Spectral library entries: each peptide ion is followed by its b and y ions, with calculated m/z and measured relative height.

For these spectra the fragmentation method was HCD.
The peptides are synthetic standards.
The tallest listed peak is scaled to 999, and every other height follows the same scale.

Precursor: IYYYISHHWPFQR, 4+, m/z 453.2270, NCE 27
175.12 40 (y1)
274.15 120 (y4^2+)
277.15 120 (b2)
303.18 60 (y2)
365.51 10 (y8^3+)
367.19 30 (y5^2+)
435.72 110 (y6^2+)
440.22 70 (b3)
450.25 80 (y3)
457.56 40 (y10^3+)
504.25 130 (y7^2+)
511.92 230 (y11^3+)
539.26 30 (b8^2+)
547.30 519 (y4)
547.77 350 (y8^2+)
566.27 210 (y12^3+)
603.28 20 (b4)
604.31 509 (y9^2+)
685.84 999 (y10^2+)
733.38 170 (y5)
767.37 250 (y11^2+)
870.44 100 (y6)
1077.52 10 (b8)
1094.53 10 (y8)

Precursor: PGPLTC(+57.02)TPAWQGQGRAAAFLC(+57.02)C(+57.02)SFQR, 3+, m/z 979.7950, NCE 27
155.08 116 (b2)
175.12 58 (y1)
252.13 116 (b3)
365.22 163 (b4)
466.27 81 (b5)
626.30 70 (b6)
727.34 105 (b7)
772.37 35 (y13^2+)
804.39 46 (b15^2+)
857.34 35 (y6)
864.91 81 (y15^2+)
895.43 23 (b9)
910.95 35 (b18^2+)
928.94 105 (y16^2+)
970.42 23 (y7)
1021.98 81 (y17^2+)
1057.49 70 (y18^2+)
1106.02 999 (y19^2+)
1117.49 58 (y8)
1156.54 430 (y20^2+)
1236.56 651 (y21^2+)
1266.59 23 (b12)
1287.08 767 (y22^2+)
1343.63 116 (y23^2+)
1392.15 46 (y24^2+)
1420.66 70 (y25^2+)

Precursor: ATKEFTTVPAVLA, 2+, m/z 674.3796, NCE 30
173.09 30 (b2)
203.14 959 (y2)
301.19 50 (b3)
302.21 70 (y3)
430.23 80 (b4)
439.73 70 (b8^2+)
470.30 619 (y5)
488.26 200 (b9^2+)
523.78 250 (b10^2+)
569.37 50 (y6)
573.31 80 (b11^2+)
577.30 70 (b5)
678.35 90 (b6)
779.39 170 (b7)
878.46 999 (b8)
975.51 100 (b9)
1046.55 729 (b10)
1047.57 270 (y10)
1145.62 470 (b11)

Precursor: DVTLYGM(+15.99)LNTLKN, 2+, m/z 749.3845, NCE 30
215.10 560 (b2)
261.16 538 (y2)
316.15 999 (b3)
429.23 132 (b4)
475.29 165 (y4)
535.27 187 (y9^2+)
589.33 209 (y5)
702.41 198 (y6)
906.47 944 (y8)
1069.53 922 (y9)
1182.62 132 (y10)
1283.67 187 (y11)

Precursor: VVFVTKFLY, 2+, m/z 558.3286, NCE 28
182.08 250 (y1)
199.14 639 (b2)
295.17 30 (y2)
346.21 190 (b3)
442.23 20 (y3)
445.28 30 (b4)
459.26 80 (y7^2+)
508.79 20 (y8^2+)
546.33 20 (b5)
570.33 90 (y4)
671.38 460 (y5)
674.42 20 (b6)
770.44 290 (y6)
821.49 110 (b7)
917.51 999 (y7)
934.58 110 (b8)
1016.58 50 (y8)

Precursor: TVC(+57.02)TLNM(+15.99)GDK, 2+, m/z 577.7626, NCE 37
147.11 326 (y1)
201.12 999 (b2)
262.14 143 (y2)
319.16 510 (y3)
347.17 20 (y6^2+)
361.15 163 (b3)
466.20 612 (y4)
477.70 82 (y8^2+)
580.24 877 (y5)
693.32 754 (y6)
794.37 734 (y7)
954.40 999 (y8)